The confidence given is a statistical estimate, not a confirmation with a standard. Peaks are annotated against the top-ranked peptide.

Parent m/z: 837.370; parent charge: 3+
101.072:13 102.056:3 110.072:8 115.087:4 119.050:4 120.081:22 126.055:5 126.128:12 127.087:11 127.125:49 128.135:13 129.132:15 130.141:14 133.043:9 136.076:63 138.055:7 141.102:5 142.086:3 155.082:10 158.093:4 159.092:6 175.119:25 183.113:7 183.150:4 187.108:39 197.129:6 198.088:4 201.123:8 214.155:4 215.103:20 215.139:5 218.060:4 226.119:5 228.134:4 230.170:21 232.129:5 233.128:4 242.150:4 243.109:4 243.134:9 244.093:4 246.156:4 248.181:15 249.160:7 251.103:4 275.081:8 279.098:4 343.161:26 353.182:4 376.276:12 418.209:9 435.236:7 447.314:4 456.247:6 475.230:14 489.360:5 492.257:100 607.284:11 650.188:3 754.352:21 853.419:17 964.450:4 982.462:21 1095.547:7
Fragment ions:
175.119	y1
435.236	y3
492.257	y4
607.284	y5
754.352	y6
853.419	y7
982.462	y8
1095.547	y9
215.103	b2
343.161	b3
456.247	b4
158.093	y1-NH3
418.209	y3-NH3
475.230	y4-NH3
964.450	y8-H2O
187.108	a2
127.087	int(GP-CO)
155.082	int(GP)
214.155	int(QL-CO)
215.139	int(LE-CO)
218.060	int(GC[+57.0215])
228.134	int(VQ)
242.150	int(QL)
243.134	int(LE)
244.093	int(EGG)
251.103	int(YD-CO)
275.081	int(C[+57.0215]N)
279.098	int(YD)
101.072	imm. Q
102.056	imm. E
120.081	imm. F
133.043	imm. C(cam)
136.076	imm. Y
Rank 1: DVQLEGGC[+57.0215]NYDYIEVFDGPYR with an M+1 precursor
Chance of being right: 0.80
Lower-ranked matches: DVQLEGGC[+57.0215]N[+0.9840]YDYIEVFDGPYR (confidence 0.10)
From protein: Scavenger receptor cysteine-rich domain-containing protein DMBT1 (DMBT1, Q9UGM3)

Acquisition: This sample is of Homo sapiens origin. Sample details: material: induced sputum supernatant. The digest was prepared with trypsin. Dissociation method: HCD.